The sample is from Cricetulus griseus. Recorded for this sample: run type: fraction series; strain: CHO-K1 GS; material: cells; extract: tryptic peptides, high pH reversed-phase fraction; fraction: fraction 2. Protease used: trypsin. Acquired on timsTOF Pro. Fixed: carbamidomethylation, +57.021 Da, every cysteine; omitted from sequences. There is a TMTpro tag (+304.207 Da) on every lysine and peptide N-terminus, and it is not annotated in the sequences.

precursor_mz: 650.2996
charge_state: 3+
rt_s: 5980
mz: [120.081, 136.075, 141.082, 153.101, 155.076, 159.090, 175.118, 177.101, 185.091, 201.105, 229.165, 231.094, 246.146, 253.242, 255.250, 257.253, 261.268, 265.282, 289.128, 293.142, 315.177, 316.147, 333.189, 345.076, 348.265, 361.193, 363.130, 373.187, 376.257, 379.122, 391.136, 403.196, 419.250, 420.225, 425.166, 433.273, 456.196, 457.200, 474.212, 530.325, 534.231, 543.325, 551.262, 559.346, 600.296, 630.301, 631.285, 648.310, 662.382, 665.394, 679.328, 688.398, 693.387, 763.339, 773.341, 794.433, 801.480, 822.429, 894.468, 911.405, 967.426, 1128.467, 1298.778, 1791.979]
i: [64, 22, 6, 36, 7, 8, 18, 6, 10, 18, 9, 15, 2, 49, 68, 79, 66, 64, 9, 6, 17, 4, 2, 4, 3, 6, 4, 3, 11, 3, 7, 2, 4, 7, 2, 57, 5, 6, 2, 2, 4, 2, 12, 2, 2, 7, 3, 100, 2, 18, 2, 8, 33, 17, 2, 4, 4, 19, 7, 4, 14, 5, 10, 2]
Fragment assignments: 120.081 (Imm-F), 136.075 (Imm-Y), 175.118 (y1+), 315.177 (y3-H2O+), 316.147 (y6-NH3++), 333.189 (y3+), 376.257 (b1+), 403.196 (y4-NH3+), 420.225 (y4+), 433.273 (b2+), 530.325 (b3+), 534.231 (y5-NH3+), 551.262 (y5+), 630.301 (y6-H2O+), 631.285 (y6-NH3+), 648.310 (y6+), 665.394 (a4+), 693.387 (b4+), 763.339 (y7+), 794.433 (a5+), 822.429 (b5+), 967.426 (y9+)
Interpretation: AGPYECGFDPMSSAR
Probability: 0.99
Formula: C77[13C]7H126N20[15N]2O27S2
Theoretical neutral mass: 1947.8780 Da
Precursor error: -0.5 ppm
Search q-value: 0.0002
Protein's organism: Cricetulus griseus
Precursor neutral mass: 1947.877 Da
Order not shown by the fragments: G7-F8, S13-A14